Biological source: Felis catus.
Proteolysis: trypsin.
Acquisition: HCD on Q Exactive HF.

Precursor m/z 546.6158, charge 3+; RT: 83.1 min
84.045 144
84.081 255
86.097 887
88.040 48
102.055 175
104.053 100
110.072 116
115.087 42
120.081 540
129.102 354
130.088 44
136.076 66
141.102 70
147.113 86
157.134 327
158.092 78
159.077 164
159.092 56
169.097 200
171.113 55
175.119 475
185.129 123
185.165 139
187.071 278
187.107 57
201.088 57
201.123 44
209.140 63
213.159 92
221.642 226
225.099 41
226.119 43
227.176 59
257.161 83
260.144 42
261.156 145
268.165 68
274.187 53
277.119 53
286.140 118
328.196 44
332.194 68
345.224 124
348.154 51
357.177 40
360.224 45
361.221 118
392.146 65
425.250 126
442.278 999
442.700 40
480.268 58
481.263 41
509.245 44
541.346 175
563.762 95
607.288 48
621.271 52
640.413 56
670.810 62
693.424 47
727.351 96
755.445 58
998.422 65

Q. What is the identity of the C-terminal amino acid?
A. The residue is arginine (R).

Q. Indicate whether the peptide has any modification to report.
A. No modifications to list.

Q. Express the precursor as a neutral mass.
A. 1636.826 Da [(m/z − 1.00728) × 3].

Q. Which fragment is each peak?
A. 175.119: y1, 274.187: y2, 345.224: y3, 442.278: y4, 221.642: y4++, 541.346: y5, 640.413: y6, 755.445: y7, 260.144: b2, 607.288: b5, 998.422: b8, 158.092: y1-NH3, 257.161: y2-NH3, 328.196: y3-NH3, 425.250: y4-NH3, 268.165: internal VPA, 348.154: internal AEF, 392.146: internal FED, 84.045: imm E-H2O, 84.081: imm K-NH3, 88.040: imm D, 102.055: imm E, 104.053: imm M, 120.081: imm F

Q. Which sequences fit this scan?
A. MKAEFFEDVVPAVR, probability 98%

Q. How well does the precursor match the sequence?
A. The calculated m/z equals 546.6167; accordingly, the error equals -1.7 ppm.

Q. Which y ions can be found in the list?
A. y1, y2, y3, y4, y5, y6 and y7.

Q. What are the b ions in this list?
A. b2, b5 and b8.